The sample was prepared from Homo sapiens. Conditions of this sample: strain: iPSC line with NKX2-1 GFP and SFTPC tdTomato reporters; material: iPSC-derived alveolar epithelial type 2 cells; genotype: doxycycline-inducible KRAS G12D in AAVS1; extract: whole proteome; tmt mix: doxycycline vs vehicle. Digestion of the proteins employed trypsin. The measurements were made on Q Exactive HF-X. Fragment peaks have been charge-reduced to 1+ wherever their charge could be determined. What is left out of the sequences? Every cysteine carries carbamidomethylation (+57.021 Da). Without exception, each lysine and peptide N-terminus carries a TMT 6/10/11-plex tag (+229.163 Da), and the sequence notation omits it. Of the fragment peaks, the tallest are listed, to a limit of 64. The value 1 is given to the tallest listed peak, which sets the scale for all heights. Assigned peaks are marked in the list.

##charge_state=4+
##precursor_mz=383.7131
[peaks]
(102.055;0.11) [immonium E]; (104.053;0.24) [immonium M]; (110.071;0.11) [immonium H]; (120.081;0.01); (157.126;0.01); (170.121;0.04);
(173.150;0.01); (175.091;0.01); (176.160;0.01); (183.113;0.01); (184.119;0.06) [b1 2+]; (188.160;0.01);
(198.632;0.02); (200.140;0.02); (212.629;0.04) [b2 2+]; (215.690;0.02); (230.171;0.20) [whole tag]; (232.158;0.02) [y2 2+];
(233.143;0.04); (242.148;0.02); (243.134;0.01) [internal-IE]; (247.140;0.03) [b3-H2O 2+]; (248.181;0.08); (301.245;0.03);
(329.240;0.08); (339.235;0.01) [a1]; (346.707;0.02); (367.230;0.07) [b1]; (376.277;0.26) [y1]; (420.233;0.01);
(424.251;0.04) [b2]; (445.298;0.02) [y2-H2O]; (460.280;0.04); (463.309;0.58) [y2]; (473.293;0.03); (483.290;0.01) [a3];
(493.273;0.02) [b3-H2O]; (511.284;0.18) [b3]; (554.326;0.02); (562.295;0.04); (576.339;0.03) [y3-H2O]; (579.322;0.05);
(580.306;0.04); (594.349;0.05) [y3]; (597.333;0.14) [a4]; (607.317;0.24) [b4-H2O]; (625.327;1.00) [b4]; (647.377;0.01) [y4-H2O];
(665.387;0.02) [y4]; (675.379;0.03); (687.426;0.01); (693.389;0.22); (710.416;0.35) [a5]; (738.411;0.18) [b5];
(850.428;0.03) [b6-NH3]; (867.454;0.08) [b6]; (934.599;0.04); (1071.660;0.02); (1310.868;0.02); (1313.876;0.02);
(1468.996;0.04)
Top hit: HGSNIEAMSK 0.99
Theoretical neutral mass: 1530.8230 Da
Precursor mass error: +0.2 ppm
Share of listed intensity explained: 79%
Bond coverage: 9 of 9
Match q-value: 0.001
From protein: Acetyl-CoA acetyltransferase, cytosolic (ACAT2, Q9BWD1)
Taxon: Homo sapiens